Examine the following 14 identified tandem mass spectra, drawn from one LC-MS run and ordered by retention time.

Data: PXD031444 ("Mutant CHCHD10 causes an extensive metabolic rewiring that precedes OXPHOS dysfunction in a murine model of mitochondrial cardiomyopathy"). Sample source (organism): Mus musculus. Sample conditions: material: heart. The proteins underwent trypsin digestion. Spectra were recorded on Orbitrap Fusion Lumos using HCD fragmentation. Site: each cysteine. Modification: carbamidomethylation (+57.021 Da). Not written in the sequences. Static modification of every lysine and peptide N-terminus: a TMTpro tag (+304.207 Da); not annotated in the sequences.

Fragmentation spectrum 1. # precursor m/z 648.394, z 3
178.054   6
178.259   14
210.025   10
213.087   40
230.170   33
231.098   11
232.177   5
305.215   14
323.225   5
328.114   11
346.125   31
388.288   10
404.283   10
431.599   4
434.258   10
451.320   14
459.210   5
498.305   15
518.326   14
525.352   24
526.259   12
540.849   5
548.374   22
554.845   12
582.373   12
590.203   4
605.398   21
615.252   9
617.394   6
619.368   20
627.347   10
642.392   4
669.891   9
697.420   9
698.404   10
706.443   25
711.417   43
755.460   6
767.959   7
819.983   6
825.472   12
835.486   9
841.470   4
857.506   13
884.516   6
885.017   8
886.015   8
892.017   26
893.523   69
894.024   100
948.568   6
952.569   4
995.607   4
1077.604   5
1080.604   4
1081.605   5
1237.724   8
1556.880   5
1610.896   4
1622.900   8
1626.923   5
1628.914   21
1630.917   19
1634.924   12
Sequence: EKELETGPK (99%)
Molecular formula: C68[13C]21H150N14[15N]6O26
Bond coverage: 8 of 8
Organism: Mus musculus
Annotation: [(706.443, "y4+"), (548.374, "y2+"), (605.398, "y3+"), (619.368, "b5++"), (498.305, "b3++"), (305.215, "tag ion"), (451.320, "y1+"), (554.845, "b4++"), (698.404, "b7++"), (434.258, "b1+"), (835.486, "y5+"), (669.891, "b6++"), (1237.724, "b5+"), (948.568, "y6+"), (755.460, "y8++"), (1077.604, "y7+"), (642.392, "parent-H2O+++"), (995.607, "b3+")]

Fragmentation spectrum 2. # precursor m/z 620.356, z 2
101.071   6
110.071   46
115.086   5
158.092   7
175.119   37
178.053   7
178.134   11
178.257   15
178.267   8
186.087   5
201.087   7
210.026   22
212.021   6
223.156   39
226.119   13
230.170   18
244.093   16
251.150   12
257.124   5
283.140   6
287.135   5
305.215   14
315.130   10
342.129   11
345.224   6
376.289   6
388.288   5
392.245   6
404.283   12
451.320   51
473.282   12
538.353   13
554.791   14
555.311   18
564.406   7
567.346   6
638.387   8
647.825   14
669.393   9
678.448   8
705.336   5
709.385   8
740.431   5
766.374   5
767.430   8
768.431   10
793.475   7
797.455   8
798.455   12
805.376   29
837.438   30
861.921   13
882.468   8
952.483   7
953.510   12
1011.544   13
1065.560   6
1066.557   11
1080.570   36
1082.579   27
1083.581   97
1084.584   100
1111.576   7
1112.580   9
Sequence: VYAENAIR (90%)
Molecular formula: C49[13C]7H91N13[15N]2O16
Bond coverage: 5 of 7
Organism: Mus musculus
Annotation: [(175.119, "y1+"), (305.215, "tag ion"), (473.282, "y4+"), (404.283, "b1+"), (638.387, "b3+"), (767.430, "b4+"), (158.092, "y1-NH3+"), (376.289, "a1+"), (567.346, "b2+")]

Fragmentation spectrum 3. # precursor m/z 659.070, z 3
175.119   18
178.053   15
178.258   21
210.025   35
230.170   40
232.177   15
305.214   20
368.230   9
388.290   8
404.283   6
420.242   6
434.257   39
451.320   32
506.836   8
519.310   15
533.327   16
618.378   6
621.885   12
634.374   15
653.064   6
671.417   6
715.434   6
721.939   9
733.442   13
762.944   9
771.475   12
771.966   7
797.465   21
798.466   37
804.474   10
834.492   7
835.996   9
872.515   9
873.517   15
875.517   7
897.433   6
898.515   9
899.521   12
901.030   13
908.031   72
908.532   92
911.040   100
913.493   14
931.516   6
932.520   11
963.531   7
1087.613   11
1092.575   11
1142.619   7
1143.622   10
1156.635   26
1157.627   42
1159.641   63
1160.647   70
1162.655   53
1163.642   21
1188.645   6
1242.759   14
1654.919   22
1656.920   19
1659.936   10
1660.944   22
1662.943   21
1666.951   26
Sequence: EVTVTEEKK (99%)
Molecular formula: C69[13C]21H154N14[15N]6O27
Bond coverage: 8 of 8
Organism: Mus musculus
Annotation: [(434.257, "b1+"), (451.320, "y1+"), (305.214, "tag ion"), (533.327, "b2+"), (634.374, "b3+"), (1242.759, "y5+"), (733.442, "b4+"), (621.885, "y5++"), (771.475, "y8++"), (1092.575, "b7+"), (721.939, "y7++"), (762.944, "b8++"), (506.836, "y3++"), (963.531, "b6+"), (834.492, "b5+"), (671.417, "y6++"), (715.434, "b4-H2O+"), (653.064, "parent-H2O+++")]

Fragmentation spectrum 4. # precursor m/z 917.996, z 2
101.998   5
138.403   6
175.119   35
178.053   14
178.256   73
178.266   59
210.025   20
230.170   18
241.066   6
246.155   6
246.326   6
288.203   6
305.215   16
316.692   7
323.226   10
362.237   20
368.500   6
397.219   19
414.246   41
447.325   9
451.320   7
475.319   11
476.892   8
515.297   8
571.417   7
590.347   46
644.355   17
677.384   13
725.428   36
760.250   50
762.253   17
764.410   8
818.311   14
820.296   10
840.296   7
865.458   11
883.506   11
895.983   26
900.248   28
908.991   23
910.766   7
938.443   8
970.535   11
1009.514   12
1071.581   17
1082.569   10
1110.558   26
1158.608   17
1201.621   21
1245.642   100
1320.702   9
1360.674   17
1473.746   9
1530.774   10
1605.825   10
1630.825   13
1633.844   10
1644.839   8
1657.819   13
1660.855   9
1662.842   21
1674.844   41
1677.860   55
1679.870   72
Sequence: GLDSSTSGTPLTPAAR (99%)
Molecular formula: C71[13C]7H132N20[15N]2O28
Bond coverage: 13 of 15
Organism: Mus musculus
Annotation: [(1245.642, "y13+"), (590.347, "b3+"), (414.246, "y4+"), (725.428, "y7+"), (175.119, "y1+"), (1110.558, "b9+"), (908.991, "parent-H2O++"), (362.237, "b1+"), (397.219, "y4-NH3+"), (1158.608, "y12+"), (1360.674, "y14+"), (1071.581, "y11+"), (305.215, "tag ion"), (677.384, "b4+"), (1009.514, "b8+"), (883.506, "y9+"), (475.319, "b2+"), (865.458, "b6+"), (970.535, "y10+"), (1082.569, "a9+"), (1320.702, "b11+"), (1473.746, "y15+"), (1660.855, "b15+"), (447.325, "a2+"), (764.410, "b5+"), (515.297, "y5+"), (246.155, "y2+")]

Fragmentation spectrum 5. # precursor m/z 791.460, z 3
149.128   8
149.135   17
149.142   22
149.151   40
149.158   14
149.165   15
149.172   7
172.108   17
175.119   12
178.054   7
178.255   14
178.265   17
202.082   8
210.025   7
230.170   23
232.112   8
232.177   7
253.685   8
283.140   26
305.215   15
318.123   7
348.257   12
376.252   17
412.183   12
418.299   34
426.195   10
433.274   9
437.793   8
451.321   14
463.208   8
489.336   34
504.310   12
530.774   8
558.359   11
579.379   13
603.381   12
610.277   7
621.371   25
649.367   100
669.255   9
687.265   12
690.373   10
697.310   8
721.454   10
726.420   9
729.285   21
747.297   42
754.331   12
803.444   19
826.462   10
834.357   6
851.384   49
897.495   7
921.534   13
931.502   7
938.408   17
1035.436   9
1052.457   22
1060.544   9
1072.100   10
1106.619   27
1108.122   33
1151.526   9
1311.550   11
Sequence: AQGELSEKAEAAQK (90%)
Molecular formula: C84[13C]21H177N21[15N]6O33
Bond coverage: 7 of 13
Organism: Mus musculus
Annotation: [(376.252, "b1+"), (305.215, "tag ion"), (451.321, "y1+"), (921.534, "y6+"), (579.379, "y2+"), (348.257, "a1+"), (504.310, "b2+"), (690.373, "b4+"), (721.454, "y4+"), (826.462, "b10++"), (726.420, "b8++"), (897.495, "b12++")]

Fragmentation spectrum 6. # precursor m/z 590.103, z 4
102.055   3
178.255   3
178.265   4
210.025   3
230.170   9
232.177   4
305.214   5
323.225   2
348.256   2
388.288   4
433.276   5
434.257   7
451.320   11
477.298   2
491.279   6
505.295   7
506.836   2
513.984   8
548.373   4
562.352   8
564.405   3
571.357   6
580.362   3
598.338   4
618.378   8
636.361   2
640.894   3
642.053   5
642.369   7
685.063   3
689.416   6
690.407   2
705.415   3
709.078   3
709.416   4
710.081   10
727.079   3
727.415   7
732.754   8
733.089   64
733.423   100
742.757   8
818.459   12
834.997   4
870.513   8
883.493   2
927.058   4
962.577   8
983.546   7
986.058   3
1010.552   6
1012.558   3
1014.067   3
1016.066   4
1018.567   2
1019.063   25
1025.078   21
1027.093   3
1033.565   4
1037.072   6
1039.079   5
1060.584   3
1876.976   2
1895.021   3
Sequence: EAIAELEREKEK (99%)
Molecular formula: C85[13C]21H180N20[15N]6O32
Bond coverage: 10 of 11
Organism: Mus musculus
Annotation: [(818.459, "b5+"), (451.320, "y1+"), (618.378, "b3+"), (513.984, "y7+++"), (962.577, "y11++"), (870.513, "y9++"), (562.352, "y2-H2O+"), (505.295, "b2+"), (434.257, "b1+"), (571.357, "y4++"), (689.416, "b4+"), (305.214, "tag ion"), (433.276, "y5+++"), (642.053, "y11+++"), (834.997, "y8++"), (927.058, "y10++"), (580.362, "y2+"), (640.894, "y5-NH3++"), (705.415, "y6-NH3++"), (1060.584, "b7+"), (102.055, "E immonium"), (506.836, "y3++"), (477.298, "a2+"), (636.361, "b11+++")]

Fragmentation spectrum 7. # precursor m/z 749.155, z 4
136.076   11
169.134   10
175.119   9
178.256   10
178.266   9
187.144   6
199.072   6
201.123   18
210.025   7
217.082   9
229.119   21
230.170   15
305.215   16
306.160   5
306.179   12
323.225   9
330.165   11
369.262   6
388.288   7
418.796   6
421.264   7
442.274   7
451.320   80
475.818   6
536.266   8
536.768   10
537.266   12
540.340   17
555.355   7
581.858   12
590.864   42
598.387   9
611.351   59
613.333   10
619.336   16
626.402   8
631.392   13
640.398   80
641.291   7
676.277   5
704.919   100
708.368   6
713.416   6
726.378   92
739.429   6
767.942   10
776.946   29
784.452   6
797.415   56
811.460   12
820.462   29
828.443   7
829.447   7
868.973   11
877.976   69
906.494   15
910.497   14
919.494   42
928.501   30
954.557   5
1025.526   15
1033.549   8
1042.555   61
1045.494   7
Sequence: KVNETVESGSDTLDLADCK (99%)
Molecular formula: C108[13C]21H216N26[15N]6O45S
Bond coverage: 17 of 18
Organism: Mus musculus
Annotation: [(704.919, "b7++"), (726.378, "y3+"), (451.320, "y1+"), (640.398, "b6++"), (877.976, "b11++"), (1042.555, "b14++"), (611.351, "y2+"), (797.415, "y4+"), (919.494, "b12-H2O++"), (590.864, "b5++"), (928.501, "b12++"), (820.462, "b10++"), (776.946, "b9++"), (229.119, "internal VE"), (201.123, "internal TV"), (540.340, "b4++"), (305.215, "tag ion"), (1025.526, "y6+"), (910.497, "y5+"), (631.392, "b6-H2O++"), (306.179, "y2++"), (581.858, "b5-H2O++"), (811.460, "b10-H2O++"), (868.973, "b11-H2O++"), (330.165, "internal ETV"), (767.942, "b9-H2O++"), (217.082, "internal ES"), (1033.549, "b14-H2O++"), (708.368, "y3-H2O+"), (739.429, "b8-H2O++"), (199.072, "internal ES-H2O"), (475.818, "b3++"), (369.262, "b1++"), (418.796, "b2++")]

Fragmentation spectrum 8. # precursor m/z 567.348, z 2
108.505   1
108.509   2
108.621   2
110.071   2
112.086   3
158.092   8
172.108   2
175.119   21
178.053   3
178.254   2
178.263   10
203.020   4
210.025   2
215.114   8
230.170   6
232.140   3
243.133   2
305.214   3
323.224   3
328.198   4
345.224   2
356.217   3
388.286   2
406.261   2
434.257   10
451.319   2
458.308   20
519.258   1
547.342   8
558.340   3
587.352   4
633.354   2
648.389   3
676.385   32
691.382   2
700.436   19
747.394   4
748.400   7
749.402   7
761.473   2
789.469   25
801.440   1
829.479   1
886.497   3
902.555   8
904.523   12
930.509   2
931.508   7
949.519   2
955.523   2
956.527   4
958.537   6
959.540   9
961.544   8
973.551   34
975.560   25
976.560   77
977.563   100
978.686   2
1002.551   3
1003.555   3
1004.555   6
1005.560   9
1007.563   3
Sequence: ELELLGR (99%)
Molecular formula: C44[13C]7H89N11[15N]2O15
Bond coverage: 6 of 6
Organism: Mus musculus
Annotation: [(676.385, "b3+"), (789.469, "b4+"), (175.119, "y1+"), (458.308, "y4+"), (700.436, "y6+"), (434.257, "b1+"), (547.342, "b2+"), (215.114, "y2-NH3+"), (158.092, "y1-NH3+"), (902.555, "b5+"), (328.198, "y3-NH3+"), (587.352, "y5+"), (112.086, "R-NH3 immonium"), (648.389, "a3+"), (558.340, "parent-H2O++"), (232.140, "y2+"), (305.214, "tag ion"), (356.217, "internal LEL"), (345.224, "y3+"), (406.261, "a1+"), (761.473, "a4+")]

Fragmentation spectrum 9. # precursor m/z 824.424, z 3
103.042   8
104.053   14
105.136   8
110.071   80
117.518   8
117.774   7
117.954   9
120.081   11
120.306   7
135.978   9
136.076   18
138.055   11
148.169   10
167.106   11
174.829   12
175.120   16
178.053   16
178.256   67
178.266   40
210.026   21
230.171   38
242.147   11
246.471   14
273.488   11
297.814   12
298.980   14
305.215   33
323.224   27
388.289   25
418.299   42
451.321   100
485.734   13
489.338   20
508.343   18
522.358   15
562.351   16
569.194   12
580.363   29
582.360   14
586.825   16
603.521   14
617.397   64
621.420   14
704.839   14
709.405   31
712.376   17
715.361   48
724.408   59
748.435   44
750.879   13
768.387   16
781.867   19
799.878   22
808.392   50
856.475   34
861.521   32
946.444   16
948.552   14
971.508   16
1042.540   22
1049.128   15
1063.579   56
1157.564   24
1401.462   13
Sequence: LAQMISDHNDADFEEK (90%)
Molecular formula: C94[13C]14H169N23[15N]4O36S
Bond coverage: 14 of 15
Annotation: [(451.321, "y1+"), (110.071, "H immonium"), (617.397, "b3+"), (1063.579, "b7+"), (808.392, "b12++"), (715.361, "b10++"), (748.435, "b4+"), (418.299, "b1+"), (856.475, "y4+"), (305.215, "tag ion"), (861.521, "b5+"), (709.405, "y3+"), (580.363, "y2+"), (1157.564, "y7+"), (1042.540, "y6+"), (799.878, "b12-NH3++"), (489.338, "b2+"), (971.508, "y5+"), (946.444, "b14++"), (562.351, "y2-H2O+"), (948.552, "b6+"), (104.053, "M immonium"), (704.839, "y9++"), (750.879, "b11++"), (120.081, "F immonium")]

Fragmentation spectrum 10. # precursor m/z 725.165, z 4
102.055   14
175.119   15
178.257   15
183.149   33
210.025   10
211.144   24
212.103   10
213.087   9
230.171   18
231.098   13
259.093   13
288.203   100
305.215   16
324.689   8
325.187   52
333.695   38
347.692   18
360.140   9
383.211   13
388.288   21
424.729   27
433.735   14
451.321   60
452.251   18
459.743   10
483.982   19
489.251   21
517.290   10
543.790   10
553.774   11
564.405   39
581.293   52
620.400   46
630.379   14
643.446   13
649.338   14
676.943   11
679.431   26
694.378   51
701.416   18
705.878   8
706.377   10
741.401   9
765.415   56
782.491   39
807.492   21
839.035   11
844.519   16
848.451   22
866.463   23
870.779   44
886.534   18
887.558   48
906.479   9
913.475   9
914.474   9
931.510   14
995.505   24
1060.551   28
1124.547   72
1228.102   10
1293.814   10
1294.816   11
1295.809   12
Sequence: M[+15.9949]EIATEEPLNPIKQDIK (90%)
Molecular formula: C110[13C]21H220N24[15N]6O39S
Bond coverage: 16 of 16
Organism: Mus musculus
Annotation: [(1124.547, "b7+"), (451.321, "y1+"), (765.415, "b4+"), (325.187, "internal PLN"), (581.293, "b2+"), (694.378, "b3+"), (887.558, "y10++"), (620.400, "y5++"), (782.491, "y8++"), (564.405, "y2+"), (183.149, "internal PL-CO"), (1060.551, "b7-CH4SO+"), (679.431, "y3+"), (211.144, "internal PL"), (995.505, "b6+"), (866.463, "b5+"), (848.451, "b5-H2O+"), (807.492, "y4+"), (483.982, "y7+++"), (452.251, "b1+"), (701.416, "b4-CH4SO+"), (886.534, "internal PIKQD"), (305.215, "tag ion"), (630.379, "b3-CH4SO+"), (102.055, "E immonium"), (931.510, "b6-CH4SO+"), (259.093, "internal EE"), (643.446, "internal PIK"), (231.098, "internal TE"), (676.943, "y6++"), (839.035, "y9++"), (212.103, "internal NP"), (213.087, "internal TE-H2O"), (360.140, "internal TEE")]

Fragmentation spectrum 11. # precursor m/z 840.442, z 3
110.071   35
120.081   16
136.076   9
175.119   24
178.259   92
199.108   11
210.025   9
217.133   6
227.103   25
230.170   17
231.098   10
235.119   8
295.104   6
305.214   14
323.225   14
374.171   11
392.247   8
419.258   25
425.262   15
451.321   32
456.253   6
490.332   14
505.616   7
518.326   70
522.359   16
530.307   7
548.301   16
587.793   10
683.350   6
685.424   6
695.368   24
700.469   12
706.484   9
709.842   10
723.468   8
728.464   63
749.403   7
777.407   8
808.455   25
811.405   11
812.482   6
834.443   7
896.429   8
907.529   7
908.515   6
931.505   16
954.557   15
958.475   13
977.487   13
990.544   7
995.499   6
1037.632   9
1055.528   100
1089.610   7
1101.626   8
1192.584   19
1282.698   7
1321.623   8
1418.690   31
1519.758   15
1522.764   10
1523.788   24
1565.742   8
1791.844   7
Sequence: NVPLPEFPEHPFQEEHLR (99%)
Molecular formula: C110[13C]7H172N28[15N]2O32
Bond coverage: 13 of 17
Organism: Mus musculus
Annotation: [(1055.528, "y8+"), (518.326, "b2+"), (728.464, "b4+"), (110.071, "H immonium"), (1418.690, "y11+"), (227.103, "internal PE"), (419.258, "b1+"), (175.119, "y1+"), (1192.584, "y9+"), (120.081, "F immonium"), (954.557, "b6+"), (425.262, "y3+"), (305.214, "tag ion"), (490.332, "a2+"), (958.475, "y7+"), (700.469, "a4+"), (199.108, "internal PE-CO"), (811.405, "y6+"), (374.171, "internal PEF"), (587.793, "y9-H2O++"), (709.842, "y11++"), (1101.626, "b7+"), (896.429, "y14++"), (1321.623, "y10+"), (235.119, "internal HP"), (1565.742, "y12+"), (1791.844, "y14+"), (834.443, "parent-H2O+++"), (683.350, "y5+")]

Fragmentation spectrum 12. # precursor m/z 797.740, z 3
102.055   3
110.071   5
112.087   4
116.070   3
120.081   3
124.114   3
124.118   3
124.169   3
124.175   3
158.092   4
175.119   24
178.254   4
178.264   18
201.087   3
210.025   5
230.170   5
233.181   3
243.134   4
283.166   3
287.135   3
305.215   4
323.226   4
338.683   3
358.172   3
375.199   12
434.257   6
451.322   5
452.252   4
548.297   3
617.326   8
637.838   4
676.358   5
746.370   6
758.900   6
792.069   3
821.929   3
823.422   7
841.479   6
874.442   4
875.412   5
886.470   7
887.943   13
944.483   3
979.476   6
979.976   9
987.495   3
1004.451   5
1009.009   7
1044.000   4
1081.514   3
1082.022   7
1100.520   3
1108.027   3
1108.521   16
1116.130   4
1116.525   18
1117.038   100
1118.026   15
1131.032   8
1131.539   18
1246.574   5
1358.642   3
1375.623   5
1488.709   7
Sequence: ENQARIEELEEELEAER (99%)
Molecular formula: C93[13C]7H164N26[15N]2O39
Bond coverage: 14 of 16
Organism: Mus musculus
Annotation: [(175.119, "y1+"), (887.943, "b12++"), (375.199, "y3+"), (979.976, "y16++ isotope"), (617.326, "y5+"), (823.422, "b11++"), (1488.709, "y12+"), (1009.009, "b14++"), (886.470, "b5-NH3+"), (746.370, "y6+"), (758.900, "b10++"), (434.257, "b1+"), (979.476, "y16++"), (1375.623, "y11+"), (875.412, "y7+"), (1004.451, "y8+"), (676.358, "b3+"), (1246.574, "y10+"), (637.838, "b8++"), (452.252, "b5++"), (158.092, "y1-NH3+"), (112.087, "R-NH3 immonium"), (305.215, "tag ion"), (792.069, "parent-NH3+++"), (358.172, "y3-NH3+"), (102.055, "E immonium"), (1100.520, "y9-NH3+"), (548.297, "b2+"), (944.483, "b13++"), (287.135, "y2-NH3+")]

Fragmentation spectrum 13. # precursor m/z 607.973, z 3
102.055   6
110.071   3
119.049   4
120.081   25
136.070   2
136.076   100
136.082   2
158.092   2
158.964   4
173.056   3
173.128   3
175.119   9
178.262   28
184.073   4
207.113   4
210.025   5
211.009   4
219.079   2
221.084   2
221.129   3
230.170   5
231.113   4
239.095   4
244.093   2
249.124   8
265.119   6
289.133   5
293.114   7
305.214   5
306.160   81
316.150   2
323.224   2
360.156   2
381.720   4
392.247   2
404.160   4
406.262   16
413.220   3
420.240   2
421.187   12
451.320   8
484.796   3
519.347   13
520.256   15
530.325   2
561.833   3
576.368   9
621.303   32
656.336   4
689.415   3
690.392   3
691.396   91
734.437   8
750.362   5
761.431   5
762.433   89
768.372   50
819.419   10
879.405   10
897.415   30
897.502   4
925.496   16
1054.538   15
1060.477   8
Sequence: TLGDAYEFTVDMR (99%)
Molecular formula: C74[13C]7H125N17[15N]2O26S
Bond coverage: 12 of 12
Organism: Mus musculus
Annotation: [(136.076, "Y immonium"), (691.396, "b4+"), (762.433, "b5+"), (306.160, "y2+"), (768.372, "y6+"), (621.303, "y5+"), (897.415, "y7+"), (120.081, "F immonium"), (406.262, "b1+"), (925.496, "b6+"), (1054.538, "b7+"), (520.256, "y4+"), (519.347, "b2+"), (421.187, "y3+"), (879.405, "y7-H2O+"), (576.368, "b3+"), (175.119, "y1+"), (1060.477, "y8+"), (734.437, "a5+"), (249.124, "internal FT"), (293.114, "internal YE"), (102.055, "E immonium"), (265.119, "internal YE-CO"), (289.133, "y2-NH3+"), (750.362, "y6-H2O+"), (305.214, "tag ion"), (404.160, "y3-NH3+"), (897.502, "a6+"), (231.113, "internal FT-H2O"), (221.129, "internal FT-CO"), (173.056, "internal GD"), (316.150, "internal TVD"), (244.093, "internal GDA"), (158.092, "y1-NH3+")]

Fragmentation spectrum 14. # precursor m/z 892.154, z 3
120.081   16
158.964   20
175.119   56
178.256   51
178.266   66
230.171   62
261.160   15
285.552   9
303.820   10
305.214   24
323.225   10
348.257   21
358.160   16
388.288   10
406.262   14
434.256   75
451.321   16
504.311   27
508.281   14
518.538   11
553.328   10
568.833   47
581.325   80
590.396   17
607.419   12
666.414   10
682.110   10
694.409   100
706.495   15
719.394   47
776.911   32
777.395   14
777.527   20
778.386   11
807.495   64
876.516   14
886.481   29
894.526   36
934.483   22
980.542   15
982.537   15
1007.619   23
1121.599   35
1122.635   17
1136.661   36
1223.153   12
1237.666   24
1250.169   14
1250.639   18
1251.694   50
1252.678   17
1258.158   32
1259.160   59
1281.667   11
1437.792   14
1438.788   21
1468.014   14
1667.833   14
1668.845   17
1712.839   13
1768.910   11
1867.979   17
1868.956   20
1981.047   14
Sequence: EFLLSLDDSVDETEAVKR (99%)
Molecular formula: C105[13C]14H194N24[15N]4O40
Bond coverage: 15 of 17
Organism: Mus musculus
Annotation: [(694.409, "b3+"), (581.325, "b2+"), (434.256, "b1+"), (807.495, "b4+"), (175.119, "y1+"), (1251.694, "y8+"), (719.394, "y10++"), (568.833, "y7++"), (894.526, "b5+"), (1136.661, "y7+"), (776.911, "y11++"), (886.481, "parent-NH3+++"), (504.311, "y6++"), (305.214, "tag ion"), (1237.666, "b8+"), (1007.619, "b6+"), (934.483, "y14++"), (1438.788, "y10+ isotope"), (777.527, "y4+"), (1867.979, "y14+"), (590.396, "y2-NH3+"), (1668.845, "b12+ isotope"), (1122.635, "b7+"), (120.081, "F immonium"), (706.495, "y3+"), (261.160, "internal FL"), (1667.833, "b12+"), (1437.792, "y10+"), (406.262, "a1+"), (1981.047, "y15+"), (876.516, "b5-H2O+"), (607.419, "y2+"), (553.328, "a2+"), (666.414, "a3+")]